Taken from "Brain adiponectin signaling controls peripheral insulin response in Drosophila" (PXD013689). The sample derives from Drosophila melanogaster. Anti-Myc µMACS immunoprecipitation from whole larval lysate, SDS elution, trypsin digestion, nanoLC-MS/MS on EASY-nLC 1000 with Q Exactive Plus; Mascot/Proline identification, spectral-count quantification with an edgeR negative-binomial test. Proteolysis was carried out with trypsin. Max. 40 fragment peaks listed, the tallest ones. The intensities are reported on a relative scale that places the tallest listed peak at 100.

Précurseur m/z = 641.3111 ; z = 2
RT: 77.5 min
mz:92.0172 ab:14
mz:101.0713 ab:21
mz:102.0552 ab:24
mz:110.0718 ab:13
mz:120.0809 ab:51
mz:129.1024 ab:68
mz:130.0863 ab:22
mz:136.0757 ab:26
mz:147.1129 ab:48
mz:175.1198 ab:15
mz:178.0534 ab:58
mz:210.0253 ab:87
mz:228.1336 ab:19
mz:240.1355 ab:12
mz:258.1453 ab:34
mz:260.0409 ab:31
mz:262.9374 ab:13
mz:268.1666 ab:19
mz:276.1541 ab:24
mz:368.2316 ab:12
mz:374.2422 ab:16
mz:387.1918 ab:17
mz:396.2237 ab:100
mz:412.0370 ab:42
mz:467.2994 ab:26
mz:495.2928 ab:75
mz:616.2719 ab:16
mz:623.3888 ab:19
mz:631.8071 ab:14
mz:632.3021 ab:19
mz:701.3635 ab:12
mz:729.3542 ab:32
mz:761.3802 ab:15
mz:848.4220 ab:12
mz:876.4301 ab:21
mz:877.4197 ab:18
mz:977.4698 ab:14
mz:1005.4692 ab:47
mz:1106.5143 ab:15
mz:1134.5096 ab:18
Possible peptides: {"KEFTLEEEEK": "very likely, 90%"}
Molecular formula: C56H88N12O22
Matched intensity: 29%
Cleavages seen: 4 of 9
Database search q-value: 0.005
Assigned peaks:
mz:92.0172 ab:14 = unknown
mz:101.0713 ab:21 = unknown
mz:102.0552 ab:24 = immonium E
mz:110.0718 ab:13 = unknown
mz:120.0809 ab:51 = immonium F
mz:129.1024 ab:68 = y1-H2O
mz:130.0863 ab:22 = y1-NH3
mz:136.0757 ab:26 = unknown
mz:147.1129 ab:48 = y1
mz:175.1198 ab:15 = unknown
mz:178.0534 ab:58 = unknown
mz:210.0253 ab:87 = unknown
mz:228.1336 ab:19 = unknown
mz:240.1355 ab:12 = b2-H2O
mz:258.1453 ab:34 = b2
mz:260.0409 ab:31 = unknown
mz:262.9374 ab:13 = unknown
mz:268.1666 ab:19 = unknown
mz:276.1541 ab:24 = y2
mz:368.2316 ab:12 = unknown
mz:374.2422 ab:16 = unknown
mz:387.1918 ab:17 = y3-H2O
mz:396.2237 ab:100 = unknown
mz:412.0370 ab:42 = unknown
mz:467.2994 ab:26 = unknown
mz:495.2928 ab:75 = unknown
mz:616.2719 ab:16 = unknown
mz:623.3888 ab:19 = unknown
mz:631.8071 ab:14 = unknown
mz:632.3021 ab:19 = precursor-H2O^2
mz:701.3635 ab:12 = unknown
mz:729.3542 ab:32 = unknown
mz:761.3802 ab:15 = unknown
mz:848.4220 ab:12 = unknown
mz:876.4301 ab:21 = unknown
mz:877.4197 ab:18 = b7
mz:977.4698 ab:14 = unknown
mz:1005.4692 ab:47 = unknown
mz:1106.5143 ab:15 = unknown
mz:1134.5096 ab:18 = unknown